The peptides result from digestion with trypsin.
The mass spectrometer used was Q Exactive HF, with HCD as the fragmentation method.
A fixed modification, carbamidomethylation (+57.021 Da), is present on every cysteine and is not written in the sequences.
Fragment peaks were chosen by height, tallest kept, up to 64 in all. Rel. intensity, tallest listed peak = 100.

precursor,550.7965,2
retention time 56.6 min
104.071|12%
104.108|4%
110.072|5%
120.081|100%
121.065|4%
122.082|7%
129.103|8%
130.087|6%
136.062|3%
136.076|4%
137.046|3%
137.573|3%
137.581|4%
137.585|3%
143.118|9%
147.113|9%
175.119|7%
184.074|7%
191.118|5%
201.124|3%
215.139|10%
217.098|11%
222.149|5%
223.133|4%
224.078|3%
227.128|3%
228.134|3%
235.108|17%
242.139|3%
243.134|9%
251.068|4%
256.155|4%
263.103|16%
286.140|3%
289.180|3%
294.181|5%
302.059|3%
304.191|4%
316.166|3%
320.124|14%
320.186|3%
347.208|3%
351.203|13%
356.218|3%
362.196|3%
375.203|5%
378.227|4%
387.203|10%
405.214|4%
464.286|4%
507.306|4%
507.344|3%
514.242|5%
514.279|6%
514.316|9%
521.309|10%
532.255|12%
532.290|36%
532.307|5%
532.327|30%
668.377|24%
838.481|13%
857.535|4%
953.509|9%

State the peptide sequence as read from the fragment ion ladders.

Since the precursor at m/z 550.7965 has charge 2+, its neutral mass is 1099.578 Da.

The y series is read from the C-terminus and starts from water plus a proton (19.018):
y1 147.113: +128.095 = K
y2 294.181: +147.068 = F
y3 351.203: +57.022 = G
y4 464.286: +113.083 = L/I
y5 521.309: +57.023 = G
y6 668.377: +147.068 = F
y8 838.481: +170.104 = a mass that would fit A + V, or G + L/I
y9 953.509: +115.028 = D
Last y -> MH+ (whole peptide): 147.08 = F

b series, read from the N-terminus, beginning at a proton (1.007):
b2 263.103: +262.096 = a mass that would fit D + F, or M + M
b3 320.124: +57.021 = G

Joining the ladders at b 320.124 and y 668.377: 113.09 = L/I

FDGIFGLGFK is the matched peptide, and its calculated mass is 1099.570 Da. Caveat: nothing in these steps tells L from I.

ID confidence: secure
Peak labels:
* 147.113 = y1
* 294.181 = y2
* 351.203 = y3
* 464.286 = y4
* 521.309 = y5
* 668.377 = y6
* 838.481 = y8
* 953.509 = y9
* 263.103 = b2
* 320.124 = b3
* 129.103 = y1-H2O
* 130.087 = y1-NH3
* 235.108 = a2
* 228.134 = internal-GLG
* 286.140 = internal-DGI
* 375.203 = internal-GIFG
* 120.081 = F immonium